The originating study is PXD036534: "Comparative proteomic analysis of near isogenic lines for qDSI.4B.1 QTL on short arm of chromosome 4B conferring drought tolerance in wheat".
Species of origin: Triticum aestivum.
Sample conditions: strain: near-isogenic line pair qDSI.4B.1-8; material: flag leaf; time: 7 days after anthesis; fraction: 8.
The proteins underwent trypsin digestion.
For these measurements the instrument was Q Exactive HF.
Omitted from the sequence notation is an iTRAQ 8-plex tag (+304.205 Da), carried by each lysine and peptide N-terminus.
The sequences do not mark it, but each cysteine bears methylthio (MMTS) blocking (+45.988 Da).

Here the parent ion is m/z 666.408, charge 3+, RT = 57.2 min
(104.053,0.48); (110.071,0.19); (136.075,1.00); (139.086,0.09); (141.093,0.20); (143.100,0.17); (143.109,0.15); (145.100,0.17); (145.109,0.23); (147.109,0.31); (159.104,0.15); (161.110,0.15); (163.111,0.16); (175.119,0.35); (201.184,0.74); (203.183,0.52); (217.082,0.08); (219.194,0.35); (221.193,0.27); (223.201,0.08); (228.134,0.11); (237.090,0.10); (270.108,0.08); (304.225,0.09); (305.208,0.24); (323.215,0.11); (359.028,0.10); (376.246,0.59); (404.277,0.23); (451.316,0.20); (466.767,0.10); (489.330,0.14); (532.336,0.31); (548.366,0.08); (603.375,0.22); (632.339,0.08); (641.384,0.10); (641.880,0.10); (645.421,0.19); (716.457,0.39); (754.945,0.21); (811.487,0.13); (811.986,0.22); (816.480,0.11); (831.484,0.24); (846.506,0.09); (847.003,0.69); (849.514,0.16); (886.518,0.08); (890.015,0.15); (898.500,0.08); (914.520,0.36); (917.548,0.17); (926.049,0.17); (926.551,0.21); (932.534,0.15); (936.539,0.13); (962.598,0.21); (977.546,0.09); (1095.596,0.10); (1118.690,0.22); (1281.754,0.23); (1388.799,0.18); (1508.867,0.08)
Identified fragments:
136.075  Imm-Y
376.246  b1
716.457  b5
175.119  y1
1281.754  y8
1118.690  y7
603.375  b4
811.986  y12^2 13C
962.598  y5
754.945  y11^2
849.514  y4
489.330  b2
811.487  y12^2
936.539  b7
228.134  LGG internal
641.384  y8^2
641.880  y8^2 13C
1508.867  y11
Match: ALGGIYGVLNQKR
Assignment confidence: 99%
Modifications: only the fixed ones
Calculated monoisotopic mass: 1996.2043 Da
Bonds covered: 9 of 12
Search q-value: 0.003
Observed mass: 1996.202 Da
Termini: one end was not made by the enzyme
Stretches of unproven order: N10-K12